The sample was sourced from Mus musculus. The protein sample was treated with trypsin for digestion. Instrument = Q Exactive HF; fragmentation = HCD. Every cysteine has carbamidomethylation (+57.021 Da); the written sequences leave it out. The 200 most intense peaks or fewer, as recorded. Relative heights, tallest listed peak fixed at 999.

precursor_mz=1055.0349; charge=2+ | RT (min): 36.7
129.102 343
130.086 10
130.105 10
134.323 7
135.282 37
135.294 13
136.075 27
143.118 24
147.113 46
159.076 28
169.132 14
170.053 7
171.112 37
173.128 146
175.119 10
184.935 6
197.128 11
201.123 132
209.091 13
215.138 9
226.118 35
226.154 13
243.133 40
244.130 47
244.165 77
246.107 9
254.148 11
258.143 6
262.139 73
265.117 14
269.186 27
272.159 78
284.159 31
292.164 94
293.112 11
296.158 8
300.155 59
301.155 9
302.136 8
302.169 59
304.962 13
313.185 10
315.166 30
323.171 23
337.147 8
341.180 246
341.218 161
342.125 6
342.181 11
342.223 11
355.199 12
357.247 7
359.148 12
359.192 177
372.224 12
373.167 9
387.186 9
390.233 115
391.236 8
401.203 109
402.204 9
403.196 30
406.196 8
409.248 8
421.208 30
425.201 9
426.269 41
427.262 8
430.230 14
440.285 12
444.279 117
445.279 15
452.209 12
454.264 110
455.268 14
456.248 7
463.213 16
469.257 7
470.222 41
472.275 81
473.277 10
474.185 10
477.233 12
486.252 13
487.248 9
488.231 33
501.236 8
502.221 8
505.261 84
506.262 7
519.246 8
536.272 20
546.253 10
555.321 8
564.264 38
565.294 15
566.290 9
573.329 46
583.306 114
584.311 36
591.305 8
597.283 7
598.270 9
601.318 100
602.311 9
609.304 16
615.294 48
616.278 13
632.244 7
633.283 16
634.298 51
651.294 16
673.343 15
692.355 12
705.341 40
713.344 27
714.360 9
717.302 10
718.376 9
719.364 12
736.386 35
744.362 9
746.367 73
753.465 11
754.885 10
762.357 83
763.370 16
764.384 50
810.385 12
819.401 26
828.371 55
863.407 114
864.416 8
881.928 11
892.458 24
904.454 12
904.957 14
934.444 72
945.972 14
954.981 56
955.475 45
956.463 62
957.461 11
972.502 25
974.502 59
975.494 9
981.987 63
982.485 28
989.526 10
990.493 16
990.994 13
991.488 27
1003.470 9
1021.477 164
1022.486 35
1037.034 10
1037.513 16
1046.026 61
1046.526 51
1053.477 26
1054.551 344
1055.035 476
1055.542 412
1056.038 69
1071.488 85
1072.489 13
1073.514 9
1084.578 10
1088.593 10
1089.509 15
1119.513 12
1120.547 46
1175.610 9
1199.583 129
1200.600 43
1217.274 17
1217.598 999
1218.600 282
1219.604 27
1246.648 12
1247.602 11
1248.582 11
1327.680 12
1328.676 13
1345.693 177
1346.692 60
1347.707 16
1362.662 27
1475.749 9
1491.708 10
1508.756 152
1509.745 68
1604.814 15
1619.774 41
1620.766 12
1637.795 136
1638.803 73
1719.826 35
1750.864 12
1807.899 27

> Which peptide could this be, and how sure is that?
1) SLTGIEYKPVSATGAEDKDK: 99%

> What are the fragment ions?
129.102 is y1-H2O | 130.086 is y1-NH3 | 130.105 is y1-H2O 13C | 136.075 is Y immonium | 143.118 is GI-CO internal | 147.113 is y1 | 159.076 is TG internal | 169.132 is PV-CO internal | 171.112 is GI internal | 173.128 is a2 | 197.128 is PV internal | 201.123 is b2 | 215.138 is LT internal | 226.154 is KP internal | 243.133 is IE internal | 244.130 is y2-H2O | 254.148 is LTG-H2O internal | 258.143 is VSA internal | 262.139 is y2 | 265.117 is EY-CO internal | 272.159 is LTG internal | 284.159 is b3-H2O | 292.164 is YK internal | 293.112 is EY internal | 300.155 is GIE internal | 301.155 is GIE internal 13C | 302.169 is b3 | 341.180 is b4-H2O | 342.181 is b4-H2O 13C | 355.199 is PVSA internal | 359.192 is b4 | 372.224 is y3-H2O | 373.167 is EDK internal | 390.233 is y3 | 391.236 is y3 13C | 401.203 is TGIE internal | 402.204 is TGIE internal 13C | 403.196 is EYK-H2O internal | 406.196 is IEY internal | 421.208 is EYK internal | 444.279 is a5 | 445.279 is a5 13C | 454.264 is b5-H2O | 455.268 is b5-H2O 13C | 472.275 is b5 | 473.277 is b5 13C | 487.248 is y4-H2O | 488.231 is y4-NH3 | 505.261 is y4 | 506.262 is y4 13C | 583.306 is b6-H2O | 584.311 is b6-H2O 13C | 601.318 is b6 | 609.304 is y12²⁺ | 634.298 is y5 | 673.343 is y13²⁺ | 705.341 is y6 | 736.386 is a7 | 746.367 is b7-H2O | 754.885 is y14²⁺ | 762.357 is y7 | 764.384 is b7 | 819.401 is y15²⁺ | 863.407 is y8 | 864.416 is y8 13C | 904.454 is y17²⁺ | 904.957 is y17²⁺ 13C | 934.444 is y9 | 945.972 is y18-H2O²⁺ | 954.981 is y18²⁺ | 955.475 is y18²⁺ 13C | 972.502 is b9-NH3 | 981.987 is b19²⁺ | 982.485 is b19²⁺ 13C | 989.526 is b9 | 1003.470 is y10-H2O | 1021.477 is y10 | 1022.486 is y10 13C | 1046.026 is precursor-H2O²⁺ | 1046.526 is precursor-H2O²⁺ 13C | 1055.035 is precursor²⁺ | 1055.542 is precursor²⁺ 13C | 1056.038 is precursor²⁺ 13C2 | 1088.593 is b10 | 1120.547 is y11 | 1199.583 is y12-H2O | 1217.598 is y12 | 1218.600 is y12 13C | 1219.604 is y12 13C2 | 1327.680 is y13-H2O | 1328.676 is y13-NH3 | 1345.693 is y13 | 1346.692 is y13 13C | 1347.707 is y13 13C2 | 1508.756 is y14 | 1604.814 is b16 | 1619.774 is y15-H2O | 1620.766 is y15-H2O 13C | 1637.795 is y15 | 1638.803 is y15 13C | 1719.826 is b17 | 1750.864 is y16 | 1807.899 is y17